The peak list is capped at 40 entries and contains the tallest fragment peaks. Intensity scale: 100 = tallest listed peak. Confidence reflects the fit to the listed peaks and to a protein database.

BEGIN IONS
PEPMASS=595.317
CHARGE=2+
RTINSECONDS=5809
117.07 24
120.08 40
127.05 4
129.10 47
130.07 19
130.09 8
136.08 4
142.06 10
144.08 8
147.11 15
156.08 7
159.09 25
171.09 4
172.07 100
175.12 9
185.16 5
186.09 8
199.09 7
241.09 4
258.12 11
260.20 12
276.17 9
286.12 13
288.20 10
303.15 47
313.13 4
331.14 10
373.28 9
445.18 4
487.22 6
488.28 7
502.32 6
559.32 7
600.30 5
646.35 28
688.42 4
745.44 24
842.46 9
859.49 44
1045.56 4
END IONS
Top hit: (cam)-SWNGSVEILK
Match confidence: 85%
Modifications: carbamidomethylation on the N-terminus | Formula: C53H84N14O17 | Bonds covered: 8 of 9 | Source protein: Protein-glutamine gamma-glutamyltransferase E (TGM3, Q08188) | Residues: 249-258 | Species: Homo sapiens | Measured neutral mass: 1188.619 Da
Peak annotations:
117.07,a_1
129.10,y_1-H2O
130.09,y_1-NH3
147.11,y_1
159.09,imm(W)
172.07,internal-NG
260.20,y_2
303.15,a_2
313.13,b_2-H2O
331.14,b_2
373.28,y_3
445.18,b_3
502.32,y_4
688.42,y_6
745.44,y_7
842.46,y_8-NH3
859.49,y_8
1045.56,y_9

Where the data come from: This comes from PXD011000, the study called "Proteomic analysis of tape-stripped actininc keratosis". The sample was prepared from Homo sapiens. Sample conditions: material: skin stratum corneum (tape strip); clinical group: actinic keratosis lesion. The digestion used trypsin. Instrument used: Q Exactive. Fragmentation used: HCD.